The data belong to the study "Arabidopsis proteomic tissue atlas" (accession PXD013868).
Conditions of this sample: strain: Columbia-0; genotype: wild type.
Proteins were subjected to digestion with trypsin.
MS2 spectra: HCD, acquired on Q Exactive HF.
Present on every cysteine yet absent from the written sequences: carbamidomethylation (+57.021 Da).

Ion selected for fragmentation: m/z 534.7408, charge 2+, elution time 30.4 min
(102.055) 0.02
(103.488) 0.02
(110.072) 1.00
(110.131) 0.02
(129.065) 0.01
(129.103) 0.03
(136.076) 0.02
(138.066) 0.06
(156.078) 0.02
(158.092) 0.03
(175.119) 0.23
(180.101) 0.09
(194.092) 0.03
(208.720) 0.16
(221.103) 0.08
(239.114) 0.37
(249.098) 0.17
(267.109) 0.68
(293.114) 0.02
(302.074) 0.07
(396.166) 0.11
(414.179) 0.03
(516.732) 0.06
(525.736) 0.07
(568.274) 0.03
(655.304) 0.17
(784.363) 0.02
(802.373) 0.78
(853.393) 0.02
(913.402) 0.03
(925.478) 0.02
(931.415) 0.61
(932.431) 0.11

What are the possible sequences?
HEFSTYER [0.99]

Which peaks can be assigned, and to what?
m/z 102.055: imm E
m/z 110.072: imm H
m/z 136.076: imm Y
m/z 158.092: y1-NH3
m/z 175.119: y1
m/z 239.114: a2
m/z 249.098: b2-H2O
m/z 267.109: b2
m/z 293.114: internal YE
m/z 396.166: b3-H2O
m/z 414.179: b3
m/z 525.736: precursor-H2O²⁺
m/z 568.274: y4
m/z 655.304: y5
m/z 784.363: y6-H2O
m/z 802.373: y6
m/z 913.402: y7-H2O
m/z 931.415: y7

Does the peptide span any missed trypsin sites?
No, none.

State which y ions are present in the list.
y1, y4, y5, y6 and y7.